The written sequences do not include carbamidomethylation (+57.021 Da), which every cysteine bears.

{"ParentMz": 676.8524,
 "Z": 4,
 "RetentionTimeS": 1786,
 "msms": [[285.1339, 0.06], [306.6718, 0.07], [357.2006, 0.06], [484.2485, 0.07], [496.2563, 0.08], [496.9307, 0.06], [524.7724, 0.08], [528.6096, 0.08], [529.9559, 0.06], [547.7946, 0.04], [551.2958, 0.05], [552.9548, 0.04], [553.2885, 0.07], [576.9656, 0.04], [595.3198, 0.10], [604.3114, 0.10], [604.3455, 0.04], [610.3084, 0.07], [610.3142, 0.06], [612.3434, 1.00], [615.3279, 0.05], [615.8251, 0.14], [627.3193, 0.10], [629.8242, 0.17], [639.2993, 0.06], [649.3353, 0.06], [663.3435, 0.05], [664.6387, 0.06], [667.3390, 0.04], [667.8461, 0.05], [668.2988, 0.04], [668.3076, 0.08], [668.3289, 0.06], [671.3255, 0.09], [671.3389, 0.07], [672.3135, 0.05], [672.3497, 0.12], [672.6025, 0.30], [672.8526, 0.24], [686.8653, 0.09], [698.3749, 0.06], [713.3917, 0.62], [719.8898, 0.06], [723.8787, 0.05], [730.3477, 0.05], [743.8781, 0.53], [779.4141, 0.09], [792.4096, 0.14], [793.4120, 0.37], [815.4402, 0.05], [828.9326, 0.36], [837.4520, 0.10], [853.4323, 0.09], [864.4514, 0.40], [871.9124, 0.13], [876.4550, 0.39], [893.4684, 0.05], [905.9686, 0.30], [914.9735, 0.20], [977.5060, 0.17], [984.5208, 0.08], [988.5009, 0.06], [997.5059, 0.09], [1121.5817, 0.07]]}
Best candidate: NENRLPLFHHLDVAATYTPRPDK
Confidence: secure, 99%
Other candidates: -
Modifications: none
Monoisotopic mass: 2703.3881 Da
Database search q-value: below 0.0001
Residues whose order the peaks leave open: N1-L5, P6-L7, P19-D22
Assignments: y5 = 612.34 | y5^2 = 306.67 | y6 +T = 713.39 | y6^2 = 357.20 | y7 +Y = 876.46 | y8 +T = 977.51 | y9^2 +A = 524.77 | y12^2 +DVA = 667.34 | y13^2 +L = 723.88 | y14^2 +H = 792.41 | y14^3 = 528.61 | b5 = 627.32 | b7 +PL = 837.45 | b8 +F = 984.52 | b9 +H = 1121.58 | b10^2 +H = 629.82 | b12^2 +LD = 743.88 | b12^3 = 496.26 | b13^2 +V = 793.41 | b14^2 +A = 828.93 | b14^3 = 552.95 | b15^2 +A = 864.45 | b16^2 +T = 914.97 | b16^3 = 610.31 | b22^3 = 853.43 | y5-17 = 595.32 | b8-17^2 = 484.25 | b16-18^2 = 905.97 | precursor-18^4 = 672.35 | precursor-17^4 = 672.60 | internal FH = 285.13 | b14^3 isotope = 553.29 | y12^2 isotope = 667.85 | precursor-17^4 isotope = 672.85

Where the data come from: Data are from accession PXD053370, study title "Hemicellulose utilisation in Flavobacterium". Organism of origin: Flavobacterium sp. F52. Experimental condition: strain: DSM2064 (UW101); material: whole cells; medium: minimal A medium with xyloglucan. Digested with trypsin. For these measurements the instrument was Orbitrap Fusion.